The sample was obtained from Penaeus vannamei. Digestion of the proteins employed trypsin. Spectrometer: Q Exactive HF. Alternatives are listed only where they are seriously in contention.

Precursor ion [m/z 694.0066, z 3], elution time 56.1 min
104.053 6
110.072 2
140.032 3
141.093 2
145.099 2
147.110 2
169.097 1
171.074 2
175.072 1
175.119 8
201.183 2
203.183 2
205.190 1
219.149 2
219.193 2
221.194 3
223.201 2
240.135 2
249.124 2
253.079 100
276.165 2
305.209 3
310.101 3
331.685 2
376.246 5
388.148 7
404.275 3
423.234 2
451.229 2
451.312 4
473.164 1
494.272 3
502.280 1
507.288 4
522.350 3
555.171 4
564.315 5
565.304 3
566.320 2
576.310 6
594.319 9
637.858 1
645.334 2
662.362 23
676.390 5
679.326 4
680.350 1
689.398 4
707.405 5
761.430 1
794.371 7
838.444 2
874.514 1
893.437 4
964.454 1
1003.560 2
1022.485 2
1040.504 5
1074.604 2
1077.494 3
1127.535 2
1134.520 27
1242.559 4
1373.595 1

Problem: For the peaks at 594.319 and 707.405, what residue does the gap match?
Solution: The spacing of 113.086 matches leucine or isoleucine (L/I), whose residue mass is 113.084.

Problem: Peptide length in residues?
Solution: Number of residues: 15.

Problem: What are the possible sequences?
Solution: (itraq8)-AMSIMN(deam)SFVN(deam)DIFER, good

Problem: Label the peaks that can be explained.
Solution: 594.32 b3, 175.12 y1, 794.37 y6, 576.31 b3-H2O, 104.05 Imm-M, 564.32 y4, 707.41 b4, 376.25 b1, 1040.50 b7, 893.44 y7, 507.29 b2, 689.40 b4-H2O, 1242.56 y10, 838.44 b5, 451.23 y3, 1127.54 y9, 566.32 a3, 1022.49 b7-H2O, 1373.60 y11